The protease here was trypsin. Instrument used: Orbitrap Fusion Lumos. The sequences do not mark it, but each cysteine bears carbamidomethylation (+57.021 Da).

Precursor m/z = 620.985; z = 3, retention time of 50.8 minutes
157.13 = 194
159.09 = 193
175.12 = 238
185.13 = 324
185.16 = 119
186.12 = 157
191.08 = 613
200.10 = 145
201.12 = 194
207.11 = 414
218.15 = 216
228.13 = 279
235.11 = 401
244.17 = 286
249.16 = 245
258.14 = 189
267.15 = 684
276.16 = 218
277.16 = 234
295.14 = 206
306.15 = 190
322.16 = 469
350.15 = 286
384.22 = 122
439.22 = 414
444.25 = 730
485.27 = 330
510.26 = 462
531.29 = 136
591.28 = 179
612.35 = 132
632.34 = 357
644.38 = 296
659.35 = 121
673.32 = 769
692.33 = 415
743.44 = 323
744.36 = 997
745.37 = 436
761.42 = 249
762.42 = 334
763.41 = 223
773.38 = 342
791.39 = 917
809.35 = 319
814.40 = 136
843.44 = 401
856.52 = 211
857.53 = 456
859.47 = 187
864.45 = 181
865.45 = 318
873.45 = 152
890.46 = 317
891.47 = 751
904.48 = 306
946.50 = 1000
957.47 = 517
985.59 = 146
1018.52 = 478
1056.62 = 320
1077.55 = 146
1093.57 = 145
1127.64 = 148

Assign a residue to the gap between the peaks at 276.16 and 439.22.
The two peaks differ by 163.06; this matches tyrosine (Y), residue mass 163.06.

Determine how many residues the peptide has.
16 residues in total.

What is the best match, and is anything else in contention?
KFDEATVLNVAYAYEK (almost certain)

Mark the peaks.
744.36: y6; 791.39: b7; 673.32: y5; 957.47: y8; 1018.52: b9; 510.26: y4; 692.33: b6; 439.22: y3; 773.38: b7-H2O; 904.48: b8; 276.16: y2; 306.15: AYA internal; 258.14: y2-H2O; 591.28: b5

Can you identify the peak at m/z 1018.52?
Peak m/z 1018.52 -> b9: the first 9 residues (KFDEATVLN), charge 1+.

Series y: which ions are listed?
y2, y3, y4, y5, y6 and y8.

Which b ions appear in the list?
b5, b6, b7, b8 and b9.

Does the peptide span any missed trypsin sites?
1; cleavage was missed after K1.